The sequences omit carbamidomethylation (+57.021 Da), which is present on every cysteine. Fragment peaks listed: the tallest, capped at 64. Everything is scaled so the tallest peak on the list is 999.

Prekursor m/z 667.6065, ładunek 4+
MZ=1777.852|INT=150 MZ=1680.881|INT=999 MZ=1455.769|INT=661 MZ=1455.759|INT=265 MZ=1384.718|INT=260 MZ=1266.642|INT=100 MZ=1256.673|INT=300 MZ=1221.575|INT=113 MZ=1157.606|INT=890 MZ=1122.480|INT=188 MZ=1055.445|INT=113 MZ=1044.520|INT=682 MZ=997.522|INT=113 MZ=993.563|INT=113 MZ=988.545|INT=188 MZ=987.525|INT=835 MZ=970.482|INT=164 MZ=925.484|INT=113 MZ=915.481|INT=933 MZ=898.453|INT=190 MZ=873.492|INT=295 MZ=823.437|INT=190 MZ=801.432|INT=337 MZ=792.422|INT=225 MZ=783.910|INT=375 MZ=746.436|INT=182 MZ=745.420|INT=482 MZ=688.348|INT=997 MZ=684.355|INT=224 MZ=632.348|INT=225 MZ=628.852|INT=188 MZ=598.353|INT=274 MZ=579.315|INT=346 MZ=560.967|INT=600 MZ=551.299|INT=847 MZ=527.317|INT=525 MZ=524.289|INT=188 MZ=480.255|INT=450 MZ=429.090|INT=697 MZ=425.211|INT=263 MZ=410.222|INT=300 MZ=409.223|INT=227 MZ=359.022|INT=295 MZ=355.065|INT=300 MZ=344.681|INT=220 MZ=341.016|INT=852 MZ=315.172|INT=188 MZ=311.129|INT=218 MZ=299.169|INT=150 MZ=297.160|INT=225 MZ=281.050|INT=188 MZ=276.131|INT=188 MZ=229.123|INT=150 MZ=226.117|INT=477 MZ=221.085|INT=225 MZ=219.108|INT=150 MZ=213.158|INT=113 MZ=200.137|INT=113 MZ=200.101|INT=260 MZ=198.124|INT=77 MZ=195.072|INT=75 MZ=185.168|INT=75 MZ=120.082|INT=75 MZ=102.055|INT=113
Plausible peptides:
1. IDKAVAFQNPQAQVLENLHAAAYR 99%
Modifications: none; Molecular formula: C119H187N35O35; Mass error: +1.5 ppm; Matched intensity: 69%; Bonds covered: 17 of 23
Peak identities:
* 409.223 = y3
* 480.255 = y4
* 551.299 = y5
* 688.348 = y6
* 344.681 = y6^2+
* 801.432 = y7
* 915.481 = y8
* 1044.520 = y9
* 1157.606 = y10
* 579.315 = y10^2+
* 1256.673 = y11
* 628.852 = y11^2+
* 1384.718 = y12
* 1455.769 = y13
* 792.422 = y14^2+
* 1680.881 = y15
* 560.967 = y15^3+
* 527.317 = b5
* 598.353 = b6
* 745.420 = b7
* 873.492 = b8
* 987.525 = b9
* 898.453 = y8-17
* 684.355 = y12-17^2+
* 783.910 = y14-17^2+
* 970.482 = b9-17
* 1266.642 = b12-17
* 925.484 = b17-17^2+
* 198.124 = PQ-28 internal
* 200.101 = QA internal
* 213.158 = VL internal
* 226.117 = PQ internal
* 299.169 = AQV internal
* 425.211 = PQAQ internal
* 102.055 = immonium E
* 120.082 = immonium F

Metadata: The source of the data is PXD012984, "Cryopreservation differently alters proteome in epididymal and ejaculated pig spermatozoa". Sample from Sus scrofa domesticus. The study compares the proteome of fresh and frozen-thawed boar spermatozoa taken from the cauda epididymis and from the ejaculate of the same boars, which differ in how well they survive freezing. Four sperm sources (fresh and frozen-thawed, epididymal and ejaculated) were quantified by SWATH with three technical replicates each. Experimental condition: material: spermatozoa. Proteolytic enzyme: trypsin. Spectra from TripleTOF 5600.